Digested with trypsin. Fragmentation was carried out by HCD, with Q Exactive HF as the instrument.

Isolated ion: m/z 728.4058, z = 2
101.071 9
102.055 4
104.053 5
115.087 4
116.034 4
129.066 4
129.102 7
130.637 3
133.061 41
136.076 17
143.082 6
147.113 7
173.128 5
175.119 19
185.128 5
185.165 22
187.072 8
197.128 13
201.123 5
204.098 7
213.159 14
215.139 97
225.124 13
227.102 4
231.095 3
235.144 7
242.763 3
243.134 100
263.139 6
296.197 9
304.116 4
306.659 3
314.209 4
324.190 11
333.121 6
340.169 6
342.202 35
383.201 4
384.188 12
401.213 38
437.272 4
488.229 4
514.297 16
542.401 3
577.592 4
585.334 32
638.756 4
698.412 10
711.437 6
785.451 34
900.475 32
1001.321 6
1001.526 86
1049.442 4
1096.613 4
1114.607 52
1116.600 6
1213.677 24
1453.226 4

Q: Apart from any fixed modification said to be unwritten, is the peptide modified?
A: None.

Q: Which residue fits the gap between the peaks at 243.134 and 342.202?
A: The two peaks differ by 99.068; this matches valine (V), residue mass 99.068.

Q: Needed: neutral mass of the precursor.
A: Evaluating 2 × (m/z − 1.00728) gives 1454.797 Da.

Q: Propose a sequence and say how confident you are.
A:
#1 EIVITDSIALPER: 99%

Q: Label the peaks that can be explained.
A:
102.055 a1
173.128 internal SI-CO
175.119 y1
185.128 internal IA
185.165 internal IV-CO
201.123 internal SI
213.159 internal IV
215.139 a2
225.124 b2-H2O
227.102 internal PE
243.134 b2
314.209 a3
324.190 b3-H2O
342.202 b3
383.201 y3-H2O
384.188 y3-NH3
401.213 y3
437.272 b4-H2O
514.297 y4
585.334 y5
698.412 y6
785.451 y7
900.475 y8
1001.526 y9
1114.607 y10
1213.677 y11

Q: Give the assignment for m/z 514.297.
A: The ion at m/z 514.297 is y4, corresponding to the last 4 residues (LPER), charge 1+.

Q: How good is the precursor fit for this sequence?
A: Referenced to the computed m/z of 728.4063, the error is -0.7 ppm.